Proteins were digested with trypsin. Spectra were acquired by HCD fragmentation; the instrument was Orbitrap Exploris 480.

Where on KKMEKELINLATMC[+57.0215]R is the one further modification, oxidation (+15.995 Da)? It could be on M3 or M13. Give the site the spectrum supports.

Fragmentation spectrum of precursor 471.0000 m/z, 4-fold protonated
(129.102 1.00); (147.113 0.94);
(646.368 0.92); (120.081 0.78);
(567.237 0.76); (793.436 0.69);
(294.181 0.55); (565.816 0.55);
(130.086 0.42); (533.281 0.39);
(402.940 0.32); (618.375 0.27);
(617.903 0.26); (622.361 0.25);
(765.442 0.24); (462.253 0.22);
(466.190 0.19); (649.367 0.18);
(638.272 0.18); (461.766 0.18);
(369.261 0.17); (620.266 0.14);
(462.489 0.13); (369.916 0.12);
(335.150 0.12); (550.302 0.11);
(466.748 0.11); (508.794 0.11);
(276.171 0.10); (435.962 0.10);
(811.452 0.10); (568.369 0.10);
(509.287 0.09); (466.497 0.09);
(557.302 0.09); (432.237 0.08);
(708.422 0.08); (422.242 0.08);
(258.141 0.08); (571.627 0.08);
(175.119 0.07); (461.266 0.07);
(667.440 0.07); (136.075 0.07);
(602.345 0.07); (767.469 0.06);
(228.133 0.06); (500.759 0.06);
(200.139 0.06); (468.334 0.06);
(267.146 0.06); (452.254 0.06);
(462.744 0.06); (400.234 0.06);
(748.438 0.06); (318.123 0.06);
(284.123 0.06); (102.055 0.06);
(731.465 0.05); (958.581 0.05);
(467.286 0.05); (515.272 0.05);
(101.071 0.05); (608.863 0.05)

The site is M3, that is, KKM[+15.9949]EKELINLATMC[+57.0215]R. Compatible with b(4) at 533.281, b(9)^2 at 565.816 and y(4) at 567.237: M3. Not compatible: M13.

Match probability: 99%
Assigned peaks:
- b(2)^2, 129.102
- y(4), 567.237
- b(9)^2, 565.816
- b(4), 533.281
- b(10)^2, 622.361
- y(3), 466.190
- b(11)-NH3^2, 649.367
- y(5), 638.272
- y(5)-H2O, 620.266
- y(2), 335.150
- precursor-NH3^4, 466.748
- b(8)^2, 508.794
- precursor-H2O^4, 466.497
- b(9)-NH3^2, 557.302
- y(1), 175.119
- b(4)^2, 267.146
- b(7)^2, 452.254
- y(2)-NH3, 318.123
- y(4)^2, 284.123
- imm E, 102.055
- b(4)-H2O, 515.272
Likely interfering peptide: RLVVSKNKPLVVQFQK, charge 4, m/z 471.54; its peaks: y(1) 147.113, b(3) 369.261, y(3) 422.242, y(4) 550.302, y(6) 748.438